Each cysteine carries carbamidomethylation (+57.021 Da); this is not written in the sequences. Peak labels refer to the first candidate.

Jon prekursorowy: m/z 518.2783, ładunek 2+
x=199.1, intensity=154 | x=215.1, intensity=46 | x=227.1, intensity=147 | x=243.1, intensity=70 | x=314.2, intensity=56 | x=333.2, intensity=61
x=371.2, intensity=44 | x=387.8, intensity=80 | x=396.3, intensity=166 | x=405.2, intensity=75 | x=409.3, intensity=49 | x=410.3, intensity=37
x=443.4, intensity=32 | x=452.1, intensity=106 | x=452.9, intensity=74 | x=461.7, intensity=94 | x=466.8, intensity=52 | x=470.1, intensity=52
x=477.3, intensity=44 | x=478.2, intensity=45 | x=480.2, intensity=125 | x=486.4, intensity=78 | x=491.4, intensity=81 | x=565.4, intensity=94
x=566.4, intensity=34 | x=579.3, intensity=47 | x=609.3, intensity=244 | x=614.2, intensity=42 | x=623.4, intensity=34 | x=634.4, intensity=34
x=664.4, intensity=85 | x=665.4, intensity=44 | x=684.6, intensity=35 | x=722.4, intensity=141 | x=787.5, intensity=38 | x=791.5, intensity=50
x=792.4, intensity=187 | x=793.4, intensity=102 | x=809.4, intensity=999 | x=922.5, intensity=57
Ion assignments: y3 (333.2) | y4 (480.2) | y5 (609.3) | y6 (722.4) | y7 (809.4) | y7(2+) (405.2) | y8 (922.5) | y8(2+) (461.7) | b2 (227.1) | b3 (314.2) | y7-H2O (791.5) | y7-NH3 (792.4) | y7-H2O(2+) (396.3) | b4-H2O (409.3) | a2 (199.1) | y7-NH3 13C (793.4)
Candidates, best first: {"ILSLEM(+15.99)ASR": "very high"}
Elemental formula: C43H78N12O15S; Precursor mass error: -0.9 ppm; Explained intensity: 67%; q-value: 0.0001; Measured neutral mass: 1034.542 Da

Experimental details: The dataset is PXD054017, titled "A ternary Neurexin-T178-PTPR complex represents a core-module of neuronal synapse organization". The study covers Mus musculus and Rattus norvegicus. Brain or neuron membrane fractions solubilized in CL-91, affinity-purified, run briefly on SDS-PAGE, lanes cut in two sections, in-gel trypsin digest; nanoLC C18, acetic acid/acetonitrile gradient, Orbitrap Elite (CID top10) or Q Exactive HF-X (HCD top25), positive mode. The sample: material: brain membrane fraction; treatment: affinity purification with anti-NRX1-3; method: Orbitrap Elite, CID top10. Proteins were subjected to digestion with trypsin. Fragment masses are of low resolution, good to about 0.5 m/z.